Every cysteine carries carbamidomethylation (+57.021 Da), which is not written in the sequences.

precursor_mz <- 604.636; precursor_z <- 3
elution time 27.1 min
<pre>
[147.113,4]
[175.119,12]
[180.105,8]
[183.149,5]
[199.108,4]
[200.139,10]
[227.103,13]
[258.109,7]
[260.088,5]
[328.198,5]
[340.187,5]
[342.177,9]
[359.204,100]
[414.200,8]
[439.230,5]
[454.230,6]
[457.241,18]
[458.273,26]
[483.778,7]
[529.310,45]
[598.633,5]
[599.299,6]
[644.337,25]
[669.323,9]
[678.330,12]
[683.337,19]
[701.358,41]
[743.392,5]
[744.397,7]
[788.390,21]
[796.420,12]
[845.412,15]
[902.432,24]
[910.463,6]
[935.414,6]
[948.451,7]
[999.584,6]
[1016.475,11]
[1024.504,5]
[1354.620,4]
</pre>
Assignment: AKQEPELNGGSGDAVPSR
Assignment confidence: 0.99
Elemental formula: C74H122N24O29
Calculated mass: 1810.8810 Da
Intensity explained: 90%
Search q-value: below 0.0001
Source protein: Nuclear autoantigenic sperm protein (Nasp, A0A8C2QDE0)
Location: 717-734
Protein's organism: Cricetulus griseus
Order taken from the database: A1-K2, P5-E6, P16-S17
Identified fragments: y3+ = 359.204, y5+ = 529.310, y7+ = 701.358, y4+ = 458.273, y6+ = 644.337, y10+ = 902.432, y8+ = 788.390, b6+ = 683.337, b4+ = 457.241, y9+ = 845.412, int EP = 227.103, b7+ = 796.420, y1+ = 175.119, y14++ = 678.330, y11+ = 1016.475, b2+ = 200.139, y14-H2O++ = 669.323, int LNGG = 342.177, y9-H2O++ = 414.200, y3++ = 180.105, int QE = 258.109, int PELN = 454.230, b8+ = 910.463, int PEL = 340.187, precursor-H2O+++ = 598.633, b10+ = 1024.504, b3+ = 328.198, int SGD = 260.088, b4-H2O+ = 439.230, int EP-CO = 199.108, b14+ = 1354.620

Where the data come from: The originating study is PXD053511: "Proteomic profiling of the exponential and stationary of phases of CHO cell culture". This one is from Cricetulus griseus. The sample: strain: CHO-K1GS (non-antibody producing); material: cell pellet; medium: CD FortiCHO with 4 mM L-glutamine; treatment: cycloheximide before harvest; dose: 100 µg/ml for 5 min; time: 96 h (exponential phase). Peptides were generated by digestion with trypsin. MS/MS on Orbitrap Eclipse, fragmentation by HCD.